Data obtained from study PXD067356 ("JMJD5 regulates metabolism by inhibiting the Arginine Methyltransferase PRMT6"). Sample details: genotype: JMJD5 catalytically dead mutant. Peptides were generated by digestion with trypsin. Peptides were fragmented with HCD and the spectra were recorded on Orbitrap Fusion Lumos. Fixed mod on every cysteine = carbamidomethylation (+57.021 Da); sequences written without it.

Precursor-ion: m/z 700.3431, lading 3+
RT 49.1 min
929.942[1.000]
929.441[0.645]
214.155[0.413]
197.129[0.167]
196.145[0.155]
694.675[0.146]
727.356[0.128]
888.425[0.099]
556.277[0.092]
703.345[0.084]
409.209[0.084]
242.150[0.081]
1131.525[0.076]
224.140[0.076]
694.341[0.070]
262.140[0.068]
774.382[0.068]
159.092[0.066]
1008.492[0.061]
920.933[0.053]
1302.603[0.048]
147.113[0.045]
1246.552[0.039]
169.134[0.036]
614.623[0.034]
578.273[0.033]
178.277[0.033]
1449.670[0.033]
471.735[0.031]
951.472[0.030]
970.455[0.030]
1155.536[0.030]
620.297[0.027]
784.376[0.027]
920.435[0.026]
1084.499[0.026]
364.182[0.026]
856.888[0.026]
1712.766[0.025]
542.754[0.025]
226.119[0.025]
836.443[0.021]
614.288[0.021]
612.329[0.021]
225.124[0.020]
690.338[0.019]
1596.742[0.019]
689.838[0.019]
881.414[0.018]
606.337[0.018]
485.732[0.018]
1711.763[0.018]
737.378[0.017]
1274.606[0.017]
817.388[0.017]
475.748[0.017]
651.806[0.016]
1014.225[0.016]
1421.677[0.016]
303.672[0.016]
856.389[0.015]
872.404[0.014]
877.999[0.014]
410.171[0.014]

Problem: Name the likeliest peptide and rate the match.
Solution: QIPQRMVDGWNAFFFDK
Confidence: almost certain

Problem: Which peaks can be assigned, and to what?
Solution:
y15^2+ M+1 929.942
y15^2+ 929.441
a2 214.155
p-17^3+ 694.675
PQRMVD internal 727.356
y7 888.425
y4 556.277
y5 703.345
y3 409.209
b2 242.150
y9 1131.525
b2-18 224.140
p-18^3+ 694.341
y2 262.140
y6 774.382
Imm-W 159.092
b9-17 1008.492
y15-17^2+ 920.933
y1 147.113
y10 1246.552
b8-17 951.472
y15-18^2+ 920.435
PQ internal 226.119
b7-17 836.443
PQRMV internal 612.329
b2-17 225.124
b12-18^2+ M+1 690.338
b12-18^2+ 689.838
b5-17 606.337
b6-17 737.378
b8-18^2+ 475.748
b5-17^2+ 303.672
y14-17^2+ 872.404
FFD internal 410.171